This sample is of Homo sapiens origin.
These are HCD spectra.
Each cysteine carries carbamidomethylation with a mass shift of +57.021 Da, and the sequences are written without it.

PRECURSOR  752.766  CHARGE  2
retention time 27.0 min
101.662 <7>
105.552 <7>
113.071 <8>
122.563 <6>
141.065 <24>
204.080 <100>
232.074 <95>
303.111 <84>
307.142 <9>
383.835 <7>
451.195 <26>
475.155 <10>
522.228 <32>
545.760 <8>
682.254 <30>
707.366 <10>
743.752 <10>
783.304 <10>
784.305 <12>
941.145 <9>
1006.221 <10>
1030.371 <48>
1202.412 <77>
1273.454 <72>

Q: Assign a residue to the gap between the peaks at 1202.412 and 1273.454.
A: Measured gap 71.042 versus residue mass 71.037: a match to alanine (A).

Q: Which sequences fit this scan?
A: CAAGDSCTCAGSCK
P(correct): 99%

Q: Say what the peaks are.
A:
y_2: 307.14
y_4: 451.20
y_5: 522.23
y_6: 682.25
y_7: 783.30
y_9: 1030.37
y_11: 1202.41
y_12: 1273.45
b_2: 232.07
b_3: 303.11
b_5: 475.16
a_2: 204.08
precursor-H2O^2+: 743.75

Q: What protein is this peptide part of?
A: Metallothionein-2 (MT2A, P02795), residues 7 to 20.

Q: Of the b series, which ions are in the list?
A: b2, b3 and b5.

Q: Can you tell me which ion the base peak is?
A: The signal at m/z 204.080 is annotated a_2: the first 2 residues (CA), charge 1+, minus CO.

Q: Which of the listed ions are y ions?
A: y2, y4, y5, y6, y7, y9, y11 and y12.